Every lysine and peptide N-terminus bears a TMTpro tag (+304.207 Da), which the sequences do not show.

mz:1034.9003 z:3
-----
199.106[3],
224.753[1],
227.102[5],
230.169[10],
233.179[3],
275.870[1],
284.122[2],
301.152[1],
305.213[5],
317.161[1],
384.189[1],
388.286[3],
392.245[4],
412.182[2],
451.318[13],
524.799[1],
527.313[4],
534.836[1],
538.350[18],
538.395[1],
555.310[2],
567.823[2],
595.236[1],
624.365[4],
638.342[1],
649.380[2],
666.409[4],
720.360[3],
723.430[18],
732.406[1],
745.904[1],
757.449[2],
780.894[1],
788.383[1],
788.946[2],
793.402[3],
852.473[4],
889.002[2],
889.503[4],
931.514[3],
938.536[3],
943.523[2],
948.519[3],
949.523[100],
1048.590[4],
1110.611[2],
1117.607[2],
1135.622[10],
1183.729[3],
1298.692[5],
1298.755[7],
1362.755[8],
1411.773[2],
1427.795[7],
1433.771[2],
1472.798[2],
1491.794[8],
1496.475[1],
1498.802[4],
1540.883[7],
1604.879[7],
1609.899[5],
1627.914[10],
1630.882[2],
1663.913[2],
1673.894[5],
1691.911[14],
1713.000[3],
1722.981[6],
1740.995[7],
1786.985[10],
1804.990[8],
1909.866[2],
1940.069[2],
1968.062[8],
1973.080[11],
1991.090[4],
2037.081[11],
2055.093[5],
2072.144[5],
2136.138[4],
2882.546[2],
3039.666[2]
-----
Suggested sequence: SYM[Oxidation]KIDELSLYSVPEGQSK (99%)
Theoretical neutral mass: 3101.6776 Da; Mass error: +0.5 ppm; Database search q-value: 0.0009; Protein match: MICOS complex subunit Mic26 (Apoo, Q9DCZ4); Position in protein: 33-51; Protein's organism: Mus musculus; Neutral mass: 3101.679 Da; Order not fixed by the main ion series: M3-K4
Fragment matches: {"451.32": "y1", "538.35": "y2", "666.41": "y3", "723.43": "y4", "852.47": "y5", "949.52": "y6", "1048.59": "y7", "524.80": "y7++", "1135.62": "y8", "1298.69": "y9", "1411.77": "y10", "1498.80": "y11", "392.25": "b1", "555.31": "b2", "567.82": "b4++", "624.37": "b5++", "1362.76": "b6", "1491.79": "b7", "1604.88": "b8", "1691.91": "b9", "1804.99": "b10", "1968.06": "b11", "2055.09": "b12", "649.38": "y3-NH3", "931.51": "y6-H2O", "638.34": "b3-CH4SO", "1117.61": "b4-NH3", "1183.73": "b5-CH4SO", "1298.76": "b6-CH4SO", "1427.80": "b7-CH4SO", "1540.88": "b8-CH4SO", "1627.91": "b9-CH4SO", "1673.89": "b9-H2O", "1741.00": "b10-CH4SO", "1786.99": "b10-H2O", "1991.09": "b12-CH4SO", "2037.08": "b12-H2O", "2136.14": "b13-H2O", "527.31": "a2", "1663.91": "a9", "1940.07": "a11", "199.11": "PE-CO internal", "227.10": "PE internal", "284.12": "PEG internal", "412.18": "PEGQ internal", "305.21": "tag ion"}

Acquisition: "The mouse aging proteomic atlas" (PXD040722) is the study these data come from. Sample source (organism): Mus musculus. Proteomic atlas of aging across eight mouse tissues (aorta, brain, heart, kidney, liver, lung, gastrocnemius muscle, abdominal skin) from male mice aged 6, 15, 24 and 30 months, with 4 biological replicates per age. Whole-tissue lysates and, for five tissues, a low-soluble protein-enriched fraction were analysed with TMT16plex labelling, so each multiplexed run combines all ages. Sample details: strain: C57BL/6J; genotype: wild type; mixed in run: ages 6, 15, 24 and 30 months. The proteins underwent trypsin digestion. MS instrument: Orbitrap Fusion Lumos.